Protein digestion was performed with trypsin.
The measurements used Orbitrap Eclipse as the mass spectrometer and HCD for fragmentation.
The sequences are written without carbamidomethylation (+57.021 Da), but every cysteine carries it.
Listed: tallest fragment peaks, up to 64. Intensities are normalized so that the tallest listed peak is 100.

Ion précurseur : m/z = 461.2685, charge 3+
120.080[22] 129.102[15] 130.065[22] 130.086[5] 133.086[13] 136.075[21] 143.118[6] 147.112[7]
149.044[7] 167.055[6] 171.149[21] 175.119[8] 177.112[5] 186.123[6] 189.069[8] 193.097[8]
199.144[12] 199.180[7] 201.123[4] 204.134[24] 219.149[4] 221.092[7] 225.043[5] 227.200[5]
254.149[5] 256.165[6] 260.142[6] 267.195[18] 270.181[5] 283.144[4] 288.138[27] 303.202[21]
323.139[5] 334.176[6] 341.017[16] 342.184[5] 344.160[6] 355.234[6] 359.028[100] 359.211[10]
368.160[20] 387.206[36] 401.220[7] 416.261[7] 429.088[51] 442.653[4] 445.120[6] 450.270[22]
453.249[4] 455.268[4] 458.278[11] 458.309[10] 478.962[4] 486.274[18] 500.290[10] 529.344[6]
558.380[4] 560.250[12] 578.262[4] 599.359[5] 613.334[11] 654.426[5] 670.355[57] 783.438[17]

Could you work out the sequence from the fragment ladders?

The precursor at m/z 461.2685 with charge 3+ has a neutral mass of 1380.784 Da.

Beginning at water plus a proton (19.018), read the y ions from the C-terminus:
y1 147.112: +128.094 = K
y2 204.134: +57.022 = G
y3 303.202: +99.068 = V
y4 450.270: +147.068 = F
y5 613.334: +163.064 = Y
y6 670.355: +57.021 = G
y7 783.438: +113.083 = L/I
Step from the last y ion to MH+: 598.35 = an unread stretch

b-ion series, N-terminus onward, starting at 1.007 (a proton):
b2 199.144: +198.137 = maybe V + V
b4 387.206: +188.062 = a mass that would fit G + M, or S + T
b5 486.274: +99.068 = V
b6 599.359: +113.085 = L/I

So far the sequence reads <198.137><188.062>VLLGYFVGK, with masses in place of the unread parts. Read L as L or I.

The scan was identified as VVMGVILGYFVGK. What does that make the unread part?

Gap 198.137 -> VV (198.137)
Gap 188.062 -> MG (188.062)
Peptide mass: 1380.784 Da (calculated).

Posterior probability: 0.99
Fragment ions:
670.36,y6
387.21,b4
288.14,internal VMG
204.13,y2
120.08,imm F
450.27,y4
136.08,imm Y
171.15,a2
303.20,y3
368.16,internal GYF
486.27,b5
783.44,y7
129.10,y1-H2O
199.14,b2
458.28,a5
613.33,y5
359.21,a4
147.11,y1
401.22,internal MGVI
186.12,y2-H2O
334.18,internal LGY
599.36,b6
130.09,y1-NH3
270.18,internal GVI
455.27,precursor-H2O^3